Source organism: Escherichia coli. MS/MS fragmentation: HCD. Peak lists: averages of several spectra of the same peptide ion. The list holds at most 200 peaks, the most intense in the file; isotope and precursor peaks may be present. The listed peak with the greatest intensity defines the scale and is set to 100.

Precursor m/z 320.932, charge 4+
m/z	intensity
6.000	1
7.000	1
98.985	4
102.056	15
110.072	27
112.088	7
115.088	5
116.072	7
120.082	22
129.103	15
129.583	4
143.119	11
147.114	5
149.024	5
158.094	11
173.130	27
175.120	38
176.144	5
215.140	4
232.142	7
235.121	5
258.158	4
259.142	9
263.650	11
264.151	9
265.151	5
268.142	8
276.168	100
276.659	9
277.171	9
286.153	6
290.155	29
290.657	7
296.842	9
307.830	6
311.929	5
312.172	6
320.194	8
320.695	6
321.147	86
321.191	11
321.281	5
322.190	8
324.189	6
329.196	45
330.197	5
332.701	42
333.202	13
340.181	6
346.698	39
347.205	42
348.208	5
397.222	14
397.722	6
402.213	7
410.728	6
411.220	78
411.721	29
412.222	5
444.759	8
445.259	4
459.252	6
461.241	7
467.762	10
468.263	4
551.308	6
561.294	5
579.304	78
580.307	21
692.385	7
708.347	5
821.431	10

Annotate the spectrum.
y1 +R 175.120 | y2 +T 276.168 | y3 +A 347.205 | b5 579.304 | b5^2+ 290.155 | b6 +I 692.385 | b6^2+ 346.698 | b7 +E 821.431 | b7^2+ 411.220 | b8^2+ +L 467.762 | y1-17 158.094 | y2-18 258.158 | y2-17 259.142 | y2-18^2+ 129.583 | y3-18 329.196 | b5-18 561.294 | b7-18^2+ 402.213 | b8-17^2+ 459.252 | a2 143.119 | a5 551.308 | imm. E 102.056 | imm. H 110.072 | imm. R-17 112.088 | y2 13C 277.171 | b5^2+ 13C 290.657 | y3-18 13C 330.197 | y3 13C 348.208 | b7^2+ 13C 411.721 | b7^2+ 13C2 412.222 | b8^2+ 13C 468.263 | b5 13C 580.307

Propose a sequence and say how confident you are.
GLRDHIELATR
Reliability: 99%

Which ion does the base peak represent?
The peak at m/z 276.168 is y2: the last 2 residues (TR), charge 1+.

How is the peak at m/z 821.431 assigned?
The peak at m/z 821.431 is assigned to b7, which represents the first 7 residues (GLRDHIE), charge 1+.

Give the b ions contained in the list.
b5, b6, b7 and b8.